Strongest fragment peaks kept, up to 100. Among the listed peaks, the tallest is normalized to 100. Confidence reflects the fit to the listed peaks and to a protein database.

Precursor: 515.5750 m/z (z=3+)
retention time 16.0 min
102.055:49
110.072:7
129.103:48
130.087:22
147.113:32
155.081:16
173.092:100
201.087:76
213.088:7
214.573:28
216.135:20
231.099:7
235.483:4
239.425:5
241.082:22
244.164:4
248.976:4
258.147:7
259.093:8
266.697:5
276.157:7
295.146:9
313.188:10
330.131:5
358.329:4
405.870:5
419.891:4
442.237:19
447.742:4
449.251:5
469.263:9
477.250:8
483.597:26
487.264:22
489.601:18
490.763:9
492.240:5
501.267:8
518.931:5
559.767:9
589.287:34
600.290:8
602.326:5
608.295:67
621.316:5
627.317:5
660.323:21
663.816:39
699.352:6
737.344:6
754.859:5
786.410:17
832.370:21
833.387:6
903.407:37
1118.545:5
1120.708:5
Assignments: 102.06 -> Imm-E; 129.10 -> y1-H2O; 130.09 -> y1-NH3; 147.11 -> y1; 173.09 -> a2; 201.09 -> b2; 216.14 -> internal-SK; 231.10 -> internal-EE-CO; 241.08 -> internal-EE-H2O; 258.15 -> y2-H2O; 259.09 -> internal-EE; 276.16 -> y2; 295.15 -> y5^2; 313.19 -> internal-PSK; 330.13 -> b3; 405.87 -> y12^3; 559.77 -> y11^2; 589.29 -> y5; 608.30 -> y12^2; 660.32 -> y6; 663.82 -> y13-H2O^2; 737.34 -> y14^2; 832.37 -> y8; 903.41 -> y9; 1118.55 -> y11
Possible peptides:
1. AEEPSKAGDAPSEEK	firm, 99%
Calculated monoisotopic mass: 1543.7002 Da | Cleavages seen: 10 of 14 | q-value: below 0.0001 | Protein match: Neuromodulin (Gap43, P06837) | Taxon: Mus musculus | Precursor neutral mass: 1543.703 Da

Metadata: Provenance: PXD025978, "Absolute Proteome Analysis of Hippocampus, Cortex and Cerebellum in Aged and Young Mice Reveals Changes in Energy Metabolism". The sample material stems from Mus musculus. Conditions of this sample: strain: C57BL/10J; extract: SDS lysate, MED FASP LysC and trypsin digest. Protein digestion was performed with trypsin. Setup: Q Exactive HF, HCD.